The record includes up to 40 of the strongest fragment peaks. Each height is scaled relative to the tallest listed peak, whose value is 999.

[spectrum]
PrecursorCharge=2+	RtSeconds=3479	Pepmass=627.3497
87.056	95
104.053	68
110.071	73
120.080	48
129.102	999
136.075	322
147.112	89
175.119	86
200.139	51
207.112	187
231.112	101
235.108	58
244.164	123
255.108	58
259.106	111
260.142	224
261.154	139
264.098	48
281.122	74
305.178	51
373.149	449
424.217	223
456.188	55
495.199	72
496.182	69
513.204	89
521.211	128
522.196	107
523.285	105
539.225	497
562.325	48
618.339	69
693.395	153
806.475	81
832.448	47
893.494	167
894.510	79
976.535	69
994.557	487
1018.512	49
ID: MKTSLGLVYGGK
Match confidence: confident
Other candidates: -
Modified residues: none
Molecular formula: C56H96N14O16S
Theoretical neutral mass: 1252.6849 Da
Matched intensity: 51%
Bond coverage: 8 of 11
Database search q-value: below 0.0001
Order not shown by the fragments: M1-K2, G6-L7
Assigned peaks: 129.102 [y1-H2O], 994.557 [y10], 136.075 [imm. Y], 260.142 [b2], 424.217 [y4], 893.494 [y9], 693.395 [y7], 261.154 [y3], 523.285 [y5], 147.112 [y1], 806.475 [y8], 104.053 [imm. M]

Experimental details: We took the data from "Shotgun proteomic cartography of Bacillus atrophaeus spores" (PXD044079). The sample was taken from Bacillus atrophaeus ATCC 9372. Protease for the digest: trypsin. The mass spectrometer used for acquisition was Q Exactive HF.